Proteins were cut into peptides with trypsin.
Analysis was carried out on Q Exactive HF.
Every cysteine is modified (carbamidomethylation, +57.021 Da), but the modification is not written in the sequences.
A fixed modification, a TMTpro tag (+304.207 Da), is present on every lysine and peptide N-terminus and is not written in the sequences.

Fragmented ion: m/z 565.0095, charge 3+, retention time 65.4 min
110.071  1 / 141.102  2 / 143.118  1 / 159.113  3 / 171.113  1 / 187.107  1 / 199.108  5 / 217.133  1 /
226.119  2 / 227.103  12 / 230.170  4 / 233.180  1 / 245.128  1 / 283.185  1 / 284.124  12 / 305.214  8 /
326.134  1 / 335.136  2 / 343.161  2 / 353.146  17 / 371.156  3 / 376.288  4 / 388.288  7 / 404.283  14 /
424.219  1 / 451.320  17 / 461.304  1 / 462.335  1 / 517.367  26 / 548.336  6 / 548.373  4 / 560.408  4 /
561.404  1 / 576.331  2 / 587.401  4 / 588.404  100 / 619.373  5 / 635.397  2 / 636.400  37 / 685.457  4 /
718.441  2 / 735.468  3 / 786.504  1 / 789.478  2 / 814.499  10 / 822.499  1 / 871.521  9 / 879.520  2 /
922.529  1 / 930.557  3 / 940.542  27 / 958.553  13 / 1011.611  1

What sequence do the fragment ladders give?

The uncharged mass of the precursor at m/z 565.0095 (3+) is 1692.007 Da.

Here is the y series, read from the C-terminus and starting from water plus a proton (19.018):
y1 451.320: +432.302 = K(+304.21)
y3 636.400: +185.080 = tentatively A + N, or G + Q, order unknown
y4 735.468: +99.068 = V
y5 822.499: +87.031 = S
y6 879.520: +57.021 = G
Subtract the last y ion from the whole peptide (MH+): 813.49 = a gap of unknown composition

b ladder, starting at 1.007 for a proton, read from the N-terminus:
b1 404.283: +403.276 = V with the terminal +304.21
b2 517.367: +113.084 = L/I
b3 588.404: +71.037 = A
b4 685.457: +97.053 = P
b5 814.499: +129.042 = E
b6 871.521: +57.022 = G
b7 958.553: +87.032 = S

Combined: VLAPEGSV{185.080}K. These steps give only the mass of each gap. Any L could be I.

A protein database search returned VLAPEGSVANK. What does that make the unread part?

AN weighs 185.080, for the gap of 185.080.
Peptide mass: 1692.007 Da (calculated).

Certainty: 0.99
Identified fragments:
451.32 y1
283.19 y2^2
636.40 y3
735.47 y4
822.50 y5
879.52 y6
404.28 b1
517.37 b2
588.40 b3
685.46 b4
814.50 b5
871.52 b6
958.55 b7
548.34 y2-NH3
619.37 y3-NH3
718.44 y4-NH3
940.54 b7-H2O
376.29 a1
560.41 a3
786.50 a5
930.56 a7
143.12 internal VA-CO
159.11 internal SV-CO
171.11 internal VA
187.11 internal SV
199.11 internal PE-CO
227.10 internal PE
284.12 internal PEG
371.16 internal PEGS
305.21 intact tag